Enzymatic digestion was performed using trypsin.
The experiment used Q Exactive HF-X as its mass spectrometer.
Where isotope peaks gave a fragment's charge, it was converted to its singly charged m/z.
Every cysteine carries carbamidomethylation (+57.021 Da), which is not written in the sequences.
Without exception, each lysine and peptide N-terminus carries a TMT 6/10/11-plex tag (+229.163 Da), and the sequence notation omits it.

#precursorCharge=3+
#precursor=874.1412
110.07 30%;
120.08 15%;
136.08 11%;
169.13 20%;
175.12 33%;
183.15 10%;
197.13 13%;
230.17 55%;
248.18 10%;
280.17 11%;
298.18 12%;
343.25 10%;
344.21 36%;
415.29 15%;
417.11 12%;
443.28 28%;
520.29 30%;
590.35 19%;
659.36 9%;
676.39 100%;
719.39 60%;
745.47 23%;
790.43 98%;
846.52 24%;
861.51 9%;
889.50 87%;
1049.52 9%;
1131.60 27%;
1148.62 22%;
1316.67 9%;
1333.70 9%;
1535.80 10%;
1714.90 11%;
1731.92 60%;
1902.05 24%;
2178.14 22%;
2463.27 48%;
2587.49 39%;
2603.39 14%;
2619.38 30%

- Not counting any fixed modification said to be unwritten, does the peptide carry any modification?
  Negative.

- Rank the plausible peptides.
  NVFEAVPVTTGGAPIFDRPFTR, near certain

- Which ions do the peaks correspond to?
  [(175.12, "y1+"), (520.29, "y4+"), (676.39, "y5+"), (1148.62, "y9+"), (1333.70, "y12+"), (1535.80, "y14+"), (1731.92, "y16+"), (2178.14, "y20+"), (344.21, "b1+"), (443.28, "b2+"), (590.35, "b3+"), (719.39, "b4+"), (790.43, "b5+"), (889.50, "b6+"), (659.36, "y5-NH3+"), (1131.60, "y9-NH3+"), (1316.67, "y12-NH3+"), (1714.90, "y16-NH3+"), (415.29, "a2+"), (861.51, "a6+"), (169.13, "int VP-CO"), (197.13, "int VP"), (280.17, "int PVT-H2O"), (298.18, "int PVT"), (120.08, "immonium F"), (230.17, "cleaved tag")]